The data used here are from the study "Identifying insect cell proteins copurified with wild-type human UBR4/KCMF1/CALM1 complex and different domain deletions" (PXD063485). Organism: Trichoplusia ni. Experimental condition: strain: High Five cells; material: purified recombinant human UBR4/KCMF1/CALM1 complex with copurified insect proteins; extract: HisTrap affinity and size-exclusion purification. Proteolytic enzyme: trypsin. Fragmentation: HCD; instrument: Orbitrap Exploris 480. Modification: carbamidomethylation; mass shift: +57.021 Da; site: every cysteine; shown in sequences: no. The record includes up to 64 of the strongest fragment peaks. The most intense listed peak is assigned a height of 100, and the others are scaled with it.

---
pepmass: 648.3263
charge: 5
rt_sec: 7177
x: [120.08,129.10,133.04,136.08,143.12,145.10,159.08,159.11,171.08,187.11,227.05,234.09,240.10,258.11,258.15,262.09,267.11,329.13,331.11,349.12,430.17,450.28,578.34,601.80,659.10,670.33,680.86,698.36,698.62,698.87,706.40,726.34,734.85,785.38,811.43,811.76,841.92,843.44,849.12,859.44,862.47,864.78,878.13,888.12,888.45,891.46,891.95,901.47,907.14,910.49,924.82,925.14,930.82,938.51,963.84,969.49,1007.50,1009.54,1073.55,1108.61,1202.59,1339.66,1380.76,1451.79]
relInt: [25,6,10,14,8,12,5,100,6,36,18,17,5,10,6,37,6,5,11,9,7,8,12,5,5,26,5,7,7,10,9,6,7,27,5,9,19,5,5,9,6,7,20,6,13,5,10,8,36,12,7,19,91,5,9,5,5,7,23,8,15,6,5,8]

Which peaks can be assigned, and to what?
mz,ion
450.28,y3
578.34,y4
706.40,y5
910.49,y7
1073.55,y8
1202.59,y9
601.80,y9^2+
1339.66,y10
670.33,y10^2+
734.85,y11^2+
785.38,y12^2+
841.92,y13^2+
891.46,y14^2+
811.43,y19^3+
849.12,y20^3+
878.13,y21^3+
907.14,y22^3+
930.82,y23^3+
963.84,y24^3+
262.09,b2
349.12,b3
129.10,y1-18
726.34,y11-17^2+
331.11,b3-18
430.17,b4-18
234.09,a2
159.08,internal-AS
159.11,internal-SV-28
187.11,internal-SV
258.15,internal-SVA
267.11,internal-EH
120.08,F immonium
133.04,C(cam) immonium
136.08,Y immonium
811.76,y19^3+ 13C
891.95,y14^2+ 13C

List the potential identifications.
TCSVASSILRAYFVLTEHEYGFQQFRK (confidence 0.99)

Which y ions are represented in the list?
y3, y4, y5, y7, y8, y9, y10, y11, y12, y13, y14, y19, y20, y21, y22, y23 and y24.

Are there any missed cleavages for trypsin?
The number of missed sites is 2: after R10 and R26.

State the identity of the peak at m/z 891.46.
At m/z 891.46: y14^2+, corresponding to the last 14 residues (VLTEHEYGFQQFRK), charge 2+.

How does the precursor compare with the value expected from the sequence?
The calculated value is m/z 648.3288, and the resulting error is -3.9 ppm.